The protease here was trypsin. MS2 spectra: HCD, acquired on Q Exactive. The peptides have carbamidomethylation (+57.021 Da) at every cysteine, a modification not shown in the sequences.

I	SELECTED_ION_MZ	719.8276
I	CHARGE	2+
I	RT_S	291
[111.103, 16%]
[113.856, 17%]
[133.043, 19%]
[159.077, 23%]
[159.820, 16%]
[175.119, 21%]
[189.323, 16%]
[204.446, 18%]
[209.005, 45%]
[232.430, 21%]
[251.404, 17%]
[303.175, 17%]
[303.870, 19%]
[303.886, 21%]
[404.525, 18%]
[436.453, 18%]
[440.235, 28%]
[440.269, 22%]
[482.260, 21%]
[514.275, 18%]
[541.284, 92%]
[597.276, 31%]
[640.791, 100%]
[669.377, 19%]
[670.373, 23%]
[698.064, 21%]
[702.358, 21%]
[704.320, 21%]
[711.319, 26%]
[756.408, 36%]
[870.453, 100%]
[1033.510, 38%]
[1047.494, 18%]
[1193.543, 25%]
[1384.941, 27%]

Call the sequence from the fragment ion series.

The neutral mass calculated from the precursor m/z 719.8276 and charge 2+ is 1437.641 Da.

y series (read from the C-terminus; start 19.018, water plus a proton):
y1 175.119: +156.101 = R
y2 303.175: +128.056 = Q
y3 440.235: +137.060 = H
y4 541.284: +101.049 = T
y5 669.377: +128.093 = K
y6 756.408: +87.031 = S
y7 870.453: +114.045 = N
y8 1033.510: +163.057 = Y
y9 1193.543: +160.033 = C(+57.02)
From the end of the y ladder to the whole peptide (MH+): 245.10 = a gap (residues unknown)

These singly charged ions give only part of the sequence: <245.10>CYNSKTHQR.

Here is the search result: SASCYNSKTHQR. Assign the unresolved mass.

- SAS: calculated 245.101, observed 245.10
Peptide mass: 1437.642 Da (calculated).

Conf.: 99%
Fragment matches:
640.791 y10 2+
870.453 y7
541.284 y4
1033.510 y8
756.408 y6
597.276 y9 2+
440.235 y3
711.319 precursor-NH3 2+
1193.543 y9
159.077 b2
175.119 y1
133.043 imm. C(cam)
669.377 y5
303.175 y2